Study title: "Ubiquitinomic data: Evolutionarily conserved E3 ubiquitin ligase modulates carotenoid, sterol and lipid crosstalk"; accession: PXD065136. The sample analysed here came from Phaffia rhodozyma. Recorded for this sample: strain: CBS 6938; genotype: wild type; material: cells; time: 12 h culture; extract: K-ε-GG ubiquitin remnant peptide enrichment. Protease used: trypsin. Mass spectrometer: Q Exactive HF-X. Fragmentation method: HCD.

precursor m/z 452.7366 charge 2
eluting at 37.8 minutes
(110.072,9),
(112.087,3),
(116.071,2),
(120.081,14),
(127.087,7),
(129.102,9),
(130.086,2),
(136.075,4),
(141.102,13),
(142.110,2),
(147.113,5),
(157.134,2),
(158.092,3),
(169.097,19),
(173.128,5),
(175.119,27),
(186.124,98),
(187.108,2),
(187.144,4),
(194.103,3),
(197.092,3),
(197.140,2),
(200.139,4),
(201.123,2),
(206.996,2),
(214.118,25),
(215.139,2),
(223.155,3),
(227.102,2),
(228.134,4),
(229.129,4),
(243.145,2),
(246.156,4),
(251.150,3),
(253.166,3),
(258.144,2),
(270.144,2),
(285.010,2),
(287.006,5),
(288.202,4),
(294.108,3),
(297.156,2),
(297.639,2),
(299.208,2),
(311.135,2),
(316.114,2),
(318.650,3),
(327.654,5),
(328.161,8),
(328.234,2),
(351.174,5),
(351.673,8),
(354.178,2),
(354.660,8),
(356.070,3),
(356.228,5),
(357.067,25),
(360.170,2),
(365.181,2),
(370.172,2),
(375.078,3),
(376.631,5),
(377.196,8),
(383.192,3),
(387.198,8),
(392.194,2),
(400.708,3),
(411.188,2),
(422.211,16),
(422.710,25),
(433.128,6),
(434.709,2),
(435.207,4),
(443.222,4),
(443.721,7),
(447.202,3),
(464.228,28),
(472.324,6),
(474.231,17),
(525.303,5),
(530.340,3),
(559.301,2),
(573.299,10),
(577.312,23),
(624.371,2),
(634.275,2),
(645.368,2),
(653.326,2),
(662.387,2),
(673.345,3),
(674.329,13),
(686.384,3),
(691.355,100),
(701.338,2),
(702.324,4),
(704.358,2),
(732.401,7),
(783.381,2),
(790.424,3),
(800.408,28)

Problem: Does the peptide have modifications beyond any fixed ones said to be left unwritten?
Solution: No.

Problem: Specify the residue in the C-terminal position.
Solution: Residue: arginine (R).

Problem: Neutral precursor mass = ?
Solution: Neutral mass = 2 × (m/z − 1.00728) = 903.459 Da.

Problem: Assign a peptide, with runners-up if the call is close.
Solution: NVNLSMAR
Match probability: 99%

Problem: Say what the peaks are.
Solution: 112.087 Imm-R-NH3, 158.092 y_1-NH3, 173.128 int LS-CO, 175.119 y_1, 186.124 a_2, 197.092 b_2-NH3, 200.139 int NL-CO, 201.123 int LS, 214.118 b_2, 228.134 int NL, 229.129 y_2-NH3, 246.156 y_2, 311.135 b_3-NH3, 328.161 b_3, 360.170 y_3-NH3, 377.196 y_3, 387.198 y_7-NH3++, 447.202 y_4-NH3, 464.228 y_4, 559.301 y_5-H2O, 577.312 y_5, 673.345 y_6-H2O, 674.329 y_6-NH3, 691.355 y_6, 790.424 y_7

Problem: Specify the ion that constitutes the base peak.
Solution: m/z 691.355 is due to y_6, that is, the last 6 residues (NLSMAR), charge 1+.

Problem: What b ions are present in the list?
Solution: b2 and b3.

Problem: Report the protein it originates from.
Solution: NADH-dehydrogenase (Ubiquinone) (A0A0F7SRV2), residues 112 to 119.

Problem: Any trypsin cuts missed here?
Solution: No missed cleavages.